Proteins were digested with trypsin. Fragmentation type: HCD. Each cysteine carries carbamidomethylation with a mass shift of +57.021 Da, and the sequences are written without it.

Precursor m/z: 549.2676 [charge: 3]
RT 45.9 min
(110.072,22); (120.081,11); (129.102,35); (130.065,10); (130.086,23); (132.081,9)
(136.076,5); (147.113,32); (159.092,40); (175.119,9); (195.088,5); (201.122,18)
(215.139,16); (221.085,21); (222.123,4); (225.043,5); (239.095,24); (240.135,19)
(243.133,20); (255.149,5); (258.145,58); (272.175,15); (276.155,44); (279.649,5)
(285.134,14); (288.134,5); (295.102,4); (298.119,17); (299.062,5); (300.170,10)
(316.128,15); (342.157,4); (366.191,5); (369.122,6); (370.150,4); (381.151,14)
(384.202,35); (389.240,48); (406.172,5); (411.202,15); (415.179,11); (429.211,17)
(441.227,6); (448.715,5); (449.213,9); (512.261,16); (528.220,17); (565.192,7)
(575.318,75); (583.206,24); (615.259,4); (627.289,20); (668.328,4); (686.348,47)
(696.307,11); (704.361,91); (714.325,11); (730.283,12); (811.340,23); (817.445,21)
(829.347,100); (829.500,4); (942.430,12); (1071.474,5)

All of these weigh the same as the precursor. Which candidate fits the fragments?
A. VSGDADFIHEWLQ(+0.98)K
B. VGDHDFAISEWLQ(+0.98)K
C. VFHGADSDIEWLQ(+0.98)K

(C)

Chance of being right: 99%
Fragment annotation: 110.072 = H immonium | 120.081 = F immonium | 129.102 = y1-H2O | 130.086 = y1-NH3 | 147.113 = y1 | 159.092 = W immonium | 195.088 = int(HG) | 215.139 = int(IE-CO) | 243.133 = int(IE) | 258.145 = y2-H2O | 272.175 = int(WL-CO) | 276.155 = y2 | 279.649 = y4-NH3(2+) | 285.134 = int(FH) | 288.134 = int(EW-CO) | 298.119 = int(EW-H2O) | 300.170 = int(WL) | 316.128 = int(EW) | 342.157 = int(FHG) | 366.191 = b3-H2O | 381.151 = int(HGAD) | 384.202 = b3 | 389.240 = y3 | 406.172 = b8-H2O(2+) | 411.202 = int(IEW-H2O) | 415.179 = b8(2+) | 429.211 = int(IEW) | 441.227 = b4 | 512.261 = b5 | 575.318 = y4 | 627.289 = b6 | 686.348 = y5-H2O | 696.307 = b7-H2O | 704.361 = y5 | 714.325 = b7 | 811.340 = b8-H2O | 817.445 = y6 | 829.347 = b8 | 942.430 = b9 | 1071.474 = b10